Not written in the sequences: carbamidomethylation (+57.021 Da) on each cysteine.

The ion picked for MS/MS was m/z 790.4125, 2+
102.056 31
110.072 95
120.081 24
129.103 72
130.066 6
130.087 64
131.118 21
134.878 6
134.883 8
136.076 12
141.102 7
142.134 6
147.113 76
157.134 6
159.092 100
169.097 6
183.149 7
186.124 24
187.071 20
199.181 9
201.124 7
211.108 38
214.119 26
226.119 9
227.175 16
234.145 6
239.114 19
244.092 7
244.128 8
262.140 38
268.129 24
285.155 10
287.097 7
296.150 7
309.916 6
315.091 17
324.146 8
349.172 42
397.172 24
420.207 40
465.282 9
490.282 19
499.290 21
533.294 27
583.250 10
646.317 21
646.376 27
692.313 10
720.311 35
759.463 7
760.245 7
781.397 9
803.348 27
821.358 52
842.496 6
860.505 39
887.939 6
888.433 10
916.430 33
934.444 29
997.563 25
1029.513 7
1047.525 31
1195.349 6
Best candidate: IN[Ammonia-loss]GEWHTIILASDK
Confidence: 75%
Other possibilities: none
Identified fragments: imm E at 102.06 | imm H at 110.07 | y1-H2O at 129.10 | y1-NH3 at 130.09 | y1 at 147.11 | imm W at 159.09 | int(GE) at 187.07 | int(II-CO) at 199.18 | b2 at 211.11 | int(II) at 227.18 | int(HT) at 239.11 | y2-H2O at 244.13 | y2 at 262.14 | b3 at 268.13 | int(WH-CO) at 296.15 | int(WH) at 324.15 | y3 at 349.17 | b4 at 397.17 | y4 at 420.21 | int(HTII) at 465.28 | y9-H2O^2+ at 490.28 | y9^2+ at 499.29 | y5 at 533.29 | b5 at 583.25 | y6 at 646.38 | a6 at 692.31 | b6 at 720.31 | y7 at 759.46 | p-H2O^2+ at 781.40 | b7-H2O at 803.35 | b7 at 821.36 | y8-H2O at 842.50 | y8 at 860.51 | b8-H2O at 916.43 | b8 at 934.44 | y9 at 997.56 | b9-H2O at 1029.51 | b9 at 1047.53

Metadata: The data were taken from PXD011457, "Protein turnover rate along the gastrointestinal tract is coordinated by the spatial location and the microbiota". The sample originates from Mus musculus. Sample details: treatment: germ-free. The peptides come from proteins digested with trypsin. The data were collected using HCD fragmentation.